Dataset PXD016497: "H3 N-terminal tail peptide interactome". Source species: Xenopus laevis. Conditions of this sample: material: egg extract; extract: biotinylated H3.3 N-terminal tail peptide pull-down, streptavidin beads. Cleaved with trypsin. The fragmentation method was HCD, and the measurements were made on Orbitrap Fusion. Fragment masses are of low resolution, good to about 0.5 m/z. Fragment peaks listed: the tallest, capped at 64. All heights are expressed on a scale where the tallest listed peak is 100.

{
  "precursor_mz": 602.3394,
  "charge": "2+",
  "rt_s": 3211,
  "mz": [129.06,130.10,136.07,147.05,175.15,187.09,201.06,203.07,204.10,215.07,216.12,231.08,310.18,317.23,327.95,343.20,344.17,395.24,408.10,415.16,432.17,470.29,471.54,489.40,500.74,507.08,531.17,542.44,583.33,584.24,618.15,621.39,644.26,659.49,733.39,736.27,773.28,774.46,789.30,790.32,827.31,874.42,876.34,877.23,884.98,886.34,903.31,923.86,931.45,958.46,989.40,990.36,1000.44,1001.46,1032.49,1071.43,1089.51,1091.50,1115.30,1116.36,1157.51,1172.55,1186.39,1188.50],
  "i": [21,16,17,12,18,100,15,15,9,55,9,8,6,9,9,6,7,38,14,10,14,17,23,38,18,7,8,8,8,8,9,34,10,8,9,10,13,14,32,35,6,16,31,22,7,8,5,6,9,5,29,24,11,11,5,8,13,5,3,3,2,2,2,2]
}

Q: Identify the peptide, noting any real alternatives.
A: TIISPANVNFK
Probability: 99%

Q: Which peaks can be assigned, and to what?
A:
147.05  y1 +K
408.10  y3 +NF
507.08  y4 +V
621.39  y5 +N
789.30  y7 +PA
395.24  y7(2+)
876.34  y8 +S
989.40  y9 +I
215.07  b2 +TI
415.16  b4 +IS
583.33  b6 +PA
129.06  y1-H2O
310.18  b3-H2O
187.09  a2
877.23  y8+i

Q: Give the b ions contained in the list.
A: b2, b4 and b6.